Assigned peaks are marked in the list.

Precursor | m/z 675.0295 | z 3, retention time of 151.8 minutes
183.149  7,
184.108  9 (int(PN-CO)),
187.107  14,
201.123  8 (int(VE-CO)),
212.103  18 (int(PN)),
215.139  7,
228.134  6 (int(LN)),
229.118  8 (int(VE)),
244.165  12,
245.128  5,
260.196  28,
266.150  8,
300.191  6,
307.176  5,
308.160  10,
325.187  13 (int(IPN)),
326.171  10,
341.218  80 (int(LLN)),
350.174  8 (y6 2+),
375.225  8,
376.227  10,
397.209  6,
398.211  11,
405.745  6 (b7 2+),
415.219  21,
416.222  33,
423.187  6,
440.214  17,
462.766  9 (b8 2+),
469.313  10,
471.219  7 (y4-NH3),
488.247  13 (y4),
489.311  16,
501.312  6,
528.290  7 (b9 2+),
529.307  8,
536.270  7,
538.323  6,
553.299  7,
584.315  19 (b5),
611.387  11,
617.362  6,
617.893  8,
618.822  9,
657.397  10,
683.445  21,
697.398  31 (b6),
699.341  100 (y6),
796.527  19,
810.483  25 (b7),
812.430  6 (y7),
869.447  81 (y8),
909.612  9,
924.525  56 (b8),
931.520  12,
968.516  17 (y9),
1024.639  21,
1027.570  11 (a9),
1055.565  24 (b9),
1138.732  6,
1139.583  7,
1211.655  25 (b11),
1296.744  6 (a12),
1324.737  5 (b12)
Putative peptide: RQAVELLNMVGIPNPSER
Reliability: almost certain
PTMs: none
Formula: C86H147N27O27S
Calculated mass: 2022.0680 Da
Backbone bonds with an ion: 9 of 17
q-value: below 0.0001
Species: Chlorobaculum tepidum

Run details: Species of origin: Chlorobaculum tepidum TLS. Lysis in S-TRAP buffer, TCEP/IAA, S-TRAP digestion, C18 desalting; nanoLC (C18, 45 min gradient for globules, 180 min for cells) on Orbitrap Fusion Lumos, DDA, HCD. Recorded for this sample: material: whole cell lysate; time: 20 hours post incubation. Protease: trypsin. Fragmentation = HCD.